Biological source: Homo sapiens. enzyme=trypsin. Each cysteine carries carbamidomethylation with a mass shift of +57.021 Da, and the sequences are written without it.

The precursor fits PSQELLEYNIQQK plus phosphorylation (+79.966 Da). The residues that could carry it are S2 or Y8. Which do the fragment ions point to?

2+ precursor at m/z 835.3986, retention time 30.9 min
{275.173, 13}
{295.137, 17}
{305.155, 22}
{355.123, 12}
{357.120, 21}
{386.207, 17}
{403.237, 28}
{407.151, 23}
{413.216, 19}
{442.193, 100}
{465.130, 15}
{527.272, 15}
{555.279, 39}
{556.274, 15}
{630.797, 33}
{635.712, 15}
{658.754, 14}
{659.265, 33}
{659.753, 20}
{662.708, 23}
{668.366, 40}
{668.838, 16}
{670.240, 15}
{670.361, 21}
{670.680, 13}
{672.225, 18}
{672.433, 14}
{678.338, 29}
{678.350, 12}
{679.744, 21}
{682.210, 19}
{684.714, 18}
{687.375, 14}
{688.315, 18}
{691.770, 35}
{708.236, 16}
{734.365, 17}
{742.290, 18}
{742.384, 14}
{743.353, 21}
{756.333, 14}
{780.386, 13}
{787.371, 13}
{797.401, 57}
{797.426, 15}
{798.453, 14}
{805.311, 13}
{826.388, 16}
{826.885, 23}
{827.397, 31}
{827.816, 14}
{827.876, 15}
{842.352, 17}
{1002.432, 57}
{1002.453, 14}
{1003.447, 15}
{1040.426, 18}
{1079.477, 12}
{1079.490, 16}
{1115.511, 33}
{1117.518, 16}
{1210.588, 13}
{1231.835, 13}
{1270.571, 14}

Site = Y8; peptide = PSQELLEY(+79.97)NIQQK. The fragment evidence, b4 at 442.193, b7 at 797.401 and y7 at 1002.432, agrees with Y8 but not with S2.

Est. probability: 0.99
Peaks accounted for: y2 275.173; y3 403.237; y7 1002.432; y8 1115.511; y11^2+ 743.353; b4 442.193; b5 555.279; b6 668.366; b7 797.401; b8 1040.426; y3-17 386.207; y9-18 1210.588; b3-18 295.137; b7-17 780.386; prec-18^2+ 826.388; prec-17^2+ 826.885